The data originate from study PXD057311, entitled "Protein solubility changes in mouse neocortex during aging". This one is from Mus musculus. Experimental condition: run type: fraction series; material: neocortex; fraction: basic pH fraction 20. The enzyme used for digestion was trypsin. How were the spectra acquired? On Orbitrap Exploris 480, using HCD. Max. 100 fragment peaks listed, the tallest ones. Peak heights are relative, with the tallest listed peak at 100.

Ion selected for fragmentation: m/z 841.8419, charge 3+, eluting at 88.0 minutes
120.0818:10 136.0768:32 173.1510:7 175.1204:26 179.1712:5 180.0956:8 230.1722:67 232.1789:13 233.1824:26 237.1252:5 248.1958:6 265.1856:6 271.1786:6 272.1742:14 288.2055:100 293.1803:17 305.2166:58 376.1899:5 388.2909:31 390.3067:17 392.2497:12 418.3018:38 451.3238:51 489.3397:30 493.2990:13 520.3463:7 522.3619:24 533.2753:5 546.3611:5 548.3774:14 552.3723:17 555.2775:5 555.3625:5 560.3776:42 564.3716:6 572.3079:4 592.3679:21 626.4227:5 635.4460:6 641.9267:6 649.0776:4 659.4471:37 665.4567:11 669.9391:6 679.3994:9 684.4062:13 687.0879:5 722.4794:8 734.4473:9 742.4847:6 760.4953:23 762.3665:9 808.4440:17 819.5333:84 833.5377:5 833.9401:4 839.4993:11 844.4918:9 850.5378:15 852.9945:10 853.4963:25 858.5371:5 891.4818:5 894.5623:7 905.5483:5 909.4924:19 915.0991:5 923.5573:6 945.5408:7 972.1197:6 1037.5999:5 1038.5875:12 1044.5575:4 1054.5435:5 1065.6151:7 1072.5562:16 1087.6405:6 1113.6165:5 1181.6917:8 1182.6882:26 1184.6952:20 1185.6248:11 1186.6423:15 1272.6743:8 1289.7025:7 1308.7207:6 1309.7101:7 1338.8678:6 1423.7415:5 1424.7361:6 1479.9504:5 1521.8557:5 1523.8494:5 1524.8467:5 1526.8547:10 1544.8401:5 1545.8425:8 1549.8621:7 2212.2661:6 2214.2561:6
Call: (tmtpro)-STVSETYLSK(tmtpro)PSIAK(tmtpro)
Confidence: 99%
Other contenders: nothing close
Mods: a TMTpro tag on the N-terminus, a TMTpro tag on K10 and a TMTpro tag on K15
Chemical formula: C95[13C]21H194N20[15N]6O34
Calculated mass: 2522.4777 Da
Precursor error: +10.3 ppm
Explained intensity: 31%
Protein: SLIT-ROBO Rho GTPase-activating protein 1 (Srgap1, Q91Z69)
Residues: 413-427
Precursor neutral mass: 2522.504 Da
Residues the ladder does not order: none
Ion assignments: 136.0768 -> imm. Y; 305.2166 -> tag ion; 392.2497 -> b1; 451.3238 -> y1; 493.2990 -> b2; 522.3619 -> y2; 564.3716 -> a3; 592.3679 -> b3; 626.4227 -> y6++; 635.4460 -> y3; 669.9391 -> y7++; 679.3994 -> b4; 722.4794 -> y4; 808.4440 -> b5; 819.5333 -> y5; 852.9945 -> b10++; 858.5371 -> y10++; 891.4818 -> b6-H2O; 909.4924 -> b6; 1044.5575 -> a7; 1054.5435 -> b7-H2O; 1072.5562 -> b7; 1272.6743 -> b9; 1338.8678 -> y7